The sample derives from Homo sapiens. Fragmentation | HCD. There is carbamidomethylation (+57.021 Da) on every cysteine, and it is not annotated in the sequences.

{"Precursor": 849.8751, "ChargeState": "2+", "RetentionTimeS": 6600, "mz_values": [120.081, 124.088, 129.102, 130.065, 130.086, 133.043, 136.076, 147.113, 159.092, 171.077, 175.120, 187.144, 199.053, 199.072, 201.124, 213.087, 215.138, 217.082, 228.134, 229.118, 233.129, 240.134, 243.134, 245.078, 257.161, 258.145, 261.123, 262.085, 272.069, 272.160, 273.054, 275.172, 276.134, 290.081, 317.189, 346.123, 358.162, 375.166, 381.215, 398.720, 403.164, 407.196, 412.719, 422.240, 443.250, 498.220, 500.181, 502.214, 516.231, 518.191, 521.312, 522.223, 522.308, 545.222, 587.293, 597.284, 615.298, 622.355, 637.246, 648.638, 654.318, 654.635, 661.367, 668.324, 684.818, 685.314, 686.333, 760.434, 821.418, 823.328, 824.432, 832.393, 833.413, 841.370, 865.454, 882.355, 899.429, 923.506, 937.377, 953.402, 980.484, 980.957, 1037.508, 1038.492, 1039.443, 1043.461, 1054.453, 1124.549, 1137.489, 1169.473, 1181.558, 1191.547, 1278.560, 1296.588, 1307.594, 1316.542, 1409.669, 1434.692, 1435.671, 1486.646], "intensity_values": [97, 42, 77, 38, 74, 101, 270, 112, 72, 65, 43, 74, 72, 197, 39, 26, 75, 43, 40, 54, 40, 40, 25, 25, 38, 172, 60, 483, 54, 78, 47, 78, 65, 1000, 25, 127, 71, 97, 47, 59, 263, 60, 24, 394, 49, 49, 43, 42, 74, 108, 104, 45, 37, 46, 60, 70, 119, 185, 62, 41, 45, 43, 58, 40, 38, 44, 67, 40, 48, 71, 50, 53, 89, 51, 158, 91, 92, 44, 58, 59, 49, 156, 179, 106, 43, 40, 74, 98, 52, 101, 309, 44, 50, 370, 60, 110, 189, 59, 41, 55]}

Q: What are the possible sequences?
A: CEIDGSGN[+0.9840]GWTVFQK - near certain

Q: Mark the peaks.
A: 120.08 is immonium F, 129.10 is y(1)-H2O, 130.09 is y(1)-NH3, 133.04 is a(1), 147.11 is y(1), 159.09 is immonium W, 201.12 is TV internal, 215.14 is EI-CO internal, 229.12 is ID internal, 243.13 is EI internal, 257.16 is y(2)-H2O, 258.15 is y(2)-NH3, 262.09 is a(2), 272.07 is b(2)-H2O, 275.17 is y(2), 276.13 is FQ internal, 290.08 is b(2), 358.16 is EID internal, 375.17 is a(3), 403.16 is b(3), 422.24 is y(3), 500.18 is b(4)-H2O, 518.19 is b(4), 521.31 is y(4), 622.36 is y(5), 841.37 is p-NH3 2+, 865.45 is y(7), 980.48 is y(8), 1037.51 is y(9), 1181.56 is y(11), 1296.59 is y(12), 1409.67 is y(13)

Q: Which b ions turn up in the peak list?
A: b2, b3 and b4.

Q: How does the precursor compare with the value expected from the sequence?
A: +0.1 ppm, based on a calculated m/z of 849.8750.

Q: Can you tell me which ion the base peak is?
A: m/z 290.081 corresponds to b(2), i.e. the first 2 residues (CE), charge 1+.

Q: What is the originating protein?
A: Fibrinogen gamma chain (FGG, P02679), residues 208 to 222.